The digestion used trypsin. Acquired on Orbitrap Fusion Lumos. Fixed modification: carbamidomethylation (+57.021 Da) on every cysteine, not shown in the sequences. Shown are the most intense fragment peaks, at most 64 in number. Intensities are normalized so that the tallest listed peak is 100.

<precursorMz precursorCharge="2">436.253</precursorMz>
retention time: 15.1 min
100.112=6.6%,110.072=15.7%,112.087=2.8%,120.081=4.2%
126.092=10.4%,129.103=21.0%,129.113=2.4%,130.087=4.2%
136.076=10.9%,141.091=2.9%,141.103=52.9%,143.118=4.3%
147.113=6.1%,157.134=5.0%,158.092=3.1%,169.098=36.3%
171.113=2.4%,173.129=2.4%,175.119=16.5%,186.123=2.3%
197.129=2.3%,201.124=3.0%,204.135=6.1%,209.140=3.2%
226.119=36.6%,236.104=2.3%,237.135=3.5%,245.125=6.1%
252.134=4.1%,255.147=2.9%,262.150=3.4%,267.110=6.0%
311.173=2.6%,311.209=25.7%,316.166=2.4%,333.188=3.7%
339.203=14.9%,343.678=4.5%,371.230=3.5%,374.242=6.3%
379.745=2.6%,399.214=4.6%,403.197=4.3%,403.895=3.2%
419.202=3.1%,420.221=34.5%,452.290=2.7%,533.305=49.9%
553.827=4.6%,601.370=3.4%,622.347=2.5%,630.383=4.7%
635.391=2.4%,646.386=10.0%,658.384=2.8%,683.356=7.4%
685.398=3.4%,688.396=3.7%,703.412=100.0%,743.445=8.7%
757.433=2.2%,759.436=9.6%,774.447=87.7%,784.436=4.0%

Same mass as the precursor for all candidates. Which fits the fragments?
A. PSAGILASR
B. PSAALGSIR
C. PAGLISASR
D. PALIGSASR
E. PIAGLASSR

C: PAGLISASR.

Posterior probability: 99%
Peak assignments: [(175.119, "y1"), (262.150, "y2"), (333.188, "y3"), (420.221, "y4"), (533.305, "y5"), (646.386, "y6"), (703.412, "y7"), (774.447, "y8"), (169.098, "b2"), (226.119, "b3"), (339.203, "b4"), (452.290, "b5"), (158.092, "y1-NH3"), (245.125, "y2-NH3"), (316.166, "y3-NH3"), (403.197, "y4-NH3"), (685.398, "y7-H2O"), (141.103, "a2"), (311.209, "a4"), (143.118, "internal GL-CO"), (171.113, "internal GL"), (173.129, "internal IS-CO"), (201.124, "internal IS"), (371.230, "internal GLIS"), (112.087, "immonium R-NH3"), (129.113, "immonium R")]